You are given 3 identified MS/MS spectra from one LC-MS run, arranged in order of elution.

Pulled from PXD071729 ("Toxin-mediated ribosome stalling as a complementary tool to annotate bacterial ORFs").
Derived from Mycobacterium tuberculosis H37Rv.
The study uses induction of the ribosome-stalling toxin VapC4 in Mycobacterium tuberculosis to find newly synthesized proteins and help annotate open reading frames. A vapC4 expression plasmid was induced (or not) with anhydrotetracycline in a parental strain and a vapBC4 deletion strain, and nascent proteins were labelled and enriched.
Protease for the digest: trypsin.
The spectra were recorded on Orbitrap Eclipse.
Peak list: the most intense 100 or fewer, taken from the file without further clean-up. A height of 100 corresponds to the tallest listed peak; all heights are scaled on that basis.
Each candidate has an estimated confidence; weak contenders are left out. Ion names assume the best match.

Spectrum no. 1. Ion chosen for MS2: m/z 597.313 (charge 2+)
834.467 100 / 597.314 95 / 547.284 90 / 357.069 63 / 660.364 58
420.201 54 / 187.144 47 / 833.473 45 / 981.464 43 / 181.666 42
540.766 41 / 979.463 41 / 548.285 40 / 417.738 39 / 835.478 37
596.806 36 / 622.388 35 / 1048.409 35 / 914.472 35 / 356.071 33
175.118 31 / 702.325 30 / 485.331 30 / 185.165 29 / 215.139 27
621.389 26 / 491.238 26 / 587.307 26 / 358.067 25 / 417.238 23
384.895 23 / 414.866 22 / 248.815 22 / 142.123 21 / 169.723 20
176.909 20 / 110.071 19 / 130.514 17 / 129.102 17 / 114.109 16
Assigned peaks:
175.118: y1 +R
587.307: y5
702.325: y6 +D
420.201: y7^2+ +H
981.464: y9 +AA
491.238: y9^2+
540.766: y10^2+ +V
185.165: a2
597.314: parent^2+
110.071: imm H
Top candidate: LVAAHDAFHGR
ID confidence: near certain
Theoretical neutral mass: 1192.6101 Da | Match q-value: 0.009

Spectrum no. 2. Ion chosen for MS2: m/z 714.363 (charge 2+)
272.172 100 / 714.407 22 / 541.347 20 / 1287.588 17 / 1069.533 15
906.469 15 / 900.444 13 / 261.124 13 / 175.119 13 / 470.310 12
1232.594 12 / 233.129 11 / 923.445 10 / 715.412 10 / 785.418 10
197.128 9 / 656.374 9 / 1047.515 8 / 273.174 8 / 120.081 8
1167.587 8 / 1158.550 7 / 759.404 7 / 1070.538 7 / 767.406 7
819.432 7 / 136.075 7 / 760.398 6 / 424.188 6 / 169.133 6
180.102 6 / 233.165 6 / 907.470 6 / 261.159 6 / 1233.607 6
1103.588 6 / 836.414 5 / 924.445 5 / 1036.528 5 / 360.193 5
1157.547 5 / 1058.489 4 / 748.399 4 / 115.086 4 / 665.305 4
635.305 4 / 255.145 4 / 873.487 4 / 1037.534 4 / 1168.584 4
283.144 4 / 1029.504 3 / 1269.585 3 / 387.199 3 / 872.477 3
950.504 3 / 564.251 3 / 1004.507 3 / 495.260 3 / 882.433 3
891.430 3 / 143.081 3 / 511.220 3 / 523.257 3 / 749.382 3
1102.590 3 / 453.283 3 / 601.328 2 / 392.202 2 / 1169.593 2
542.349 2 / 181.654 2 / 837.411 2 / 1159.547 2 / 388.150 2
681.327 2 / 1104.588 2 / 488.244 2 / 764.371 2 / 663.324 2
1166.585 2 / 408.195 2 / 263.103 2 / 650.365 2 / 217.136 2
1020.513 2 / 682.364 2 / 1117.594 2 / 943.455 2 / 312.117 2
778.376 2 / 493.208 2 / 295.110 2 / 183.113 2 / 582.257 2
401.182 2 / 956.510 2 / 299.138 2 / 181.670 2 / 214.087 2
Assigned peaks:
175.119: y1 +R
749.382: y7
836.414: y8 +S
923.445: y9 +S
1036.528: y10 +L
1167.587: y11 +M
261.159: b2 +LF
392.202: b3 +M
233.165: a2
120.081: imm F
837.411: y8 iso1
924.445: y9 iso1
1037.534: y10 iso1
1168.584: y11 iso1
1169.593: y11 iso2
Top candidate: LFMLSSTSSDALR
ID confidence: very likely
Theoretical neutral mass: 1426.7126 Da | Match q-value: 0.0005
Likely also present: VPYYSATLFDPR, charge 2, m/z 714.86; its peaks: b2 197.128, y2 272.172, b3 360.193, y3 387.199, b4 523.257, b6 681.327, y6 748.399, y8 906.469, y9 1069.533, y10 1232.594

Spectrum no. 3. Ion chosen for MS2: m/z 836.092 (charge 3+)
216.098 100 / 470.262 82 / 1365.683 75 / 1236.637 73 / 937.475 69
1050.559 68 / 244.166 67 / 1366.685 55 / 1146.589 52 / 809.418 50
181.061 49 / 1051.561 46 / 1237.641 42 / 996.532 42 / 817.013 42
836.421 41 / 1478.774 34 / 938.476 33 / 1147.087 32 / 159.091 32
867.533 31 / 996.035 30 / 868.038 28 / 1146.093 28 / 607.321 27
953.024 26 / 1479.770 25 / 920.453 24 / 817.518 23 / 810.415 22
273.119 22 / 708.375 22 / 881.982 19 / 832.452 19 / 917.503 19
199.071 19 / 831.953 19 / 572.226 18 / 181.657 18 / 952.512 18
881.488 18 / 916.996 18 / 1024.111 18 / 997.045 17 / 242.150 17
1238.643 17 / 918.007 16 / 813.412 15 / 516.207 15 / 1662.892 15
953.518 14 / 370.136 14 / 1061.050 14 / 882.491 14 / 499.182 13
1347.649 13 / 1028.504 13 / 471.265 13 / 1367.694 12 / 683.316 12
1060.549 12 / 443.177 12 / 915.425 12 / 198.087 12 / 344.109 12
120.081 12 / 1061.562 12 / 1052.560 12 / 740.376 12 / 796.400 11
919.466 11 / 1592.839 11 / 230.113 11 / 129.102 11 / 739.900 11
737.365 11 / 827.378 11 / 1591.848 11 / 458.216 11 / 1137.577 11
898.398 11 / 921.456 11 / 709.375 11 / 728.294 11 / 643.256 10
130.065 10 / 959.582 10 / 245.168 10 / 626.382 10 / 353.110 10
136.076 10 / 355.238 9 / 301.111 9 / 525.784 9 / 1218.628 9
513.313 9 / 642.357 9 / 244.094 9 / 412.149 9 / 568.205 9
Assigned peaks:
244.166: y2 +PK
470.262: y4 +PE
607.321: y5 +H
708.375: y6 +T
809.418: y7 +T
937.475: y8 +Q
1050.559: y9 +L
525.784: y9^2+
1236.637: y10 +W
1365.683: y11 +E
1478.774: y12 +L
1591.848: y13 +L
1662.892: y14 +A
831.953: y14^2+
881.488: y15^2+ +V
916.996: y16^2+ +A
952.512: y17^2+ +A
996.035: y18^2+ +S
1060.549: y19^2+ +E
1146.093: y21^2+ +GN
216.098: b2 +SQ
273.119: b3 +G
516.207: b5 +NE
915.425: b10
1028.504: b11 +L
129.102: y1-H2O
919.466: y8-H2O
920.453: y8-NH3
1218.628: y10-H2O
1137.577: y21-NH3^2+
198.087: b2-H2O
199.071: b2-NH3
370.136: b4-NH3
499.182: b5-NH3
728.294: b8-NH3
898.398: b10-NH3
230.113: internal QT
242.150: internal LQ
244.094: internal NE
159.091: imm W
245.168: y2 iso1
471.265: y4 iso1
709.375: y6 iso1
810.415: y7 iso1
832.452: y14^2+ iso1
881.982: y15^2+ iso1
882.491: y15^2+ iso2
917.503: y16^2+ iso1
918.007: y16^2+ iso2
921.456: y8-NH3 iso1
938.476: y8 iso1
996.532: y18^2+ iso1
1051.561: y9 iso1
1052.560: y9 iso2
1061.050: y19^2+ iso1
1146.589: y21^2+ iso1
1147.087: y21^2+ iso2
1237.641: y10 iso1
1238.643: y10 iso2
1366.685: y11 iso1
1367.694: y11 iso2
1479.770: y12 iso1
1592.839: y13 iso1
Top candidate: SQGNESAAVALLEWLQTTHPEPK
ID confidence: near certain
Theoretical neutral mass: 2505.2500 Da | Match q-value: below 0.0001